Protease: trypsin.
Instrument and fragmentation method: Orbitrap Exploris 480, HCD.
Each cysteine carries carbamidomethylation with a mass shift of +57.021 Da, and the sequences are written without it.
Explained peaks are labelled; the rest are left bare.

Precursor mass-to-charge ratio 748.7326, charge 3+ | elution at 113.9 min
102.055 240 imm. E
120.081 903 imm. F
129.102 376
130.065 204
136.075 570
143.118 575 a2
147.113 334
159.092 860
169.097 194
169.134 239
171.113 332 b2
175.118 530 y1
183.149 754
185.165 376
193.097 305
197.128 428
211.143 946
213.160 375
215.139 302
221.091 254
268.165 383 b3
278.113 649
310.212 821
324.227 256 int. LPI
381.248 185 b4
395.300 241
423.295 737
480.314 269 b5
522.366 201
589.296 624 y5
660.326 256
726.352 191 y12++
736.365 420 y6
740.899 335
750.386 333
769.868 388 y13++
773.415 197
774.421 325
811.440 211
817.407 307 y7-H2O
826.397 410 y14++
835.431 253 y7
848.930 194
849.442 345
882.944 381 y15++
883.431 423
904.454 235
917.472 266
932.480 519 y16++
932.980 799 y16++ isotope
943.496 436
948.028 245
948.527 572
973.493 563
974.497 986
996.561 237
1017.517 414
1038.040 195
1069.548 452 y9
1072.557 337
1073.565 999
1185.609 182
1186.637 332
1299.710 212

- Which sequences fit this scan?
  GLPIVLISHNMPHVFEVADR
Certainty: 99%
Other candidates: -
Probable co-eluting peptide: VPLIVGVIDPTTDR, charge 2, m/z 747.93; its peaks: b2 197.128, b3 310.212, b4 423.295, b5 522.366, y9 973.493, y10 1072.557